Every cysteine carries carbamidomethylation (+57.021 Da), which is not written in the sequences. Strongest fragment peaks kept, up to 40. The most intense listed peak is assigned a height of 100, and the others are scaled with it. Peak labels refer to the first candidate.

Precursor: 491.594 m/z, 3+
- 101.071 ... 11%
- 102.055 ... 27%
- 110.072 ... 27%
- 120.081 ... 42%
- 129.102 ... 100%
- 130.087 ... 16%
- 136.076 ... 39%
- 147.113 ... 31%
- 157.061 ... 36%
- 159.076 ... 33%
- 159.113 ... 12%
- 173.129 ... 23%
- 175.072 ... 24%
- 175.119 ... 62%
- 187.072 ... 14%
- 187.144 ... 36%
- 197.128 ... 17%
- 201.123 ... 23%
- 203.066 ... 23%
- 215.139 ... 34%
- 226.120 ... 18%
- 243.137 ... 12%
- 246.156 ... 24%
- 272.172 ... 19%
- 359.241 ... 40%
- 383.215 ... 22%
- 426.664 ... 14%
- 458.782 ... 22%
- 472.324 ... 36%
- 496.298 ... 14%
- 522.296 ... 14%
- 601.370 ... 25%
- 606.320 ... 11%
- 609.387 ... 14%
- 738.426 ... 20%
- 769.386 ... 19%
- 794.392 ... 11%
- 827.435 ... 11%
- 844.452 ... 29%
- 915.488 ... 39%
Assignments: 175.119 (y1), 246.156 (y2), 359.241 (y3), 472.324 (y4), 601.370 (y5), 844.452 (y7), 915.488 (y8), 522.296 (y9++), 203.066 (b2), 175.072 (a2), 102.055 (Imm-E)
Candidate: SDLNKANEEILAR, probability 99%
Mods: none
Formula: C61H105N19O23
Explained intensity: 33%
Protein match: Cilia- and flagella-associated protein 45 (DPMN_193843, A0A9D3Y6I8)
Location: 320-332
Measured neutral mass: 1471.760 Da

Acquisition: Sample: Dreissena rostriformis bugensis. Experimental condition: material: digestive gland. Proteins were proteolysed with trypsin. Instrument for these spectra: Q Exactive HF-X.